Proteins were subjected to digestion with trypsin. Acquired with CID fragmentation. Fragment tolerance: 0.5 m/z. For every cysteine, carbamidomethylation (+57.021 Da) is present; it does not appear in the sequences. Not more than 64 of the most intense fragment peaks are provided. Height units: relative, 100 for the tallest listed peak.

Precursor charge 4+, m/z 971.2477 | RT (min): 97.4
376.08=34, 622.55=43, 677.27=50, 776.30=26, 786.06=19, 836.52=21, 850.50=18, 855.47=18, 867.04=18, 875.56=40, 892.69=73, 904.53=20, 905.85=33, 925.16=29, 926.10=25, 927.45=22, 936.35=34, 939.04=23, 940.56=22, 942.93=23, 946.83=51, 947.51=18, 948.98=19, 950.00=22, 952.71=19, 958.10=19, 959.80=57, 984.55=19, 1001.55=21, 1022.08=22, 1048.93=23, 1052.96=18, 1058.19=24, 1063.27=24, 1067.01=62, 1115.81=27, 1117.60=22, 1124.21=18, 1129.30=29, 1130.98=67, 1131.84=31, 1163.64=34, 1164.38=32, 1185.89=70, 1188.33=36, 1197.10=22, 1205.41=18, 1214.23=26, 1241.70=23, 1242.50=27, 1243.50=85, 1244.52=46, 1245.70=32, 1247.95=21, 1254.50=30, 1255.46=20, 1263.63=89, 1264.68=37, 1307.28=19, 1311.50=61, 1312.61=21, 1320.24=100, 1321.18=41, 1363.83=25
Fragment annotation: y3 +TQK at 376.08, y6 +STL at 677.27, y7 +V at 776.30, y8 +Q at 904.53, y11 +PLE at 1243.50, y15^2+ at 836.52, y17^2+ +EN at 958.10, y19^2+ +FA at 1067.01, y21^2+ +FI at 1197.10, b8 at 936.35, b15^2+ at 875.56, b18^2+ +FAE at 1048.93, b20^2+ +ND at 1163.64, b21^2+ +T at 1214.23, b22^2+ +V at 1263.63, b23^2+ +I at 1320.24, b16^2+ or y17-H2O^2+ at 948.98, b17^2+ or y18-H2O^2+ at 984.55, y11 M+1 at 1244.52
Call: DSEDVYNLKNPTLFIFAENDTVIPLEQVSTLTQK [90%]
Molecular formula: C174H273N41O59; Error: -0.1 ppm; Matched intensity: 36%; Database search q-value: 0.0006; Neutral mass: 3880.962 Da; Order not fixed by the main ion series: D1-L8, K9-L13, F14-I15, F16-A17, P24-E26, S29-L31, T32-K34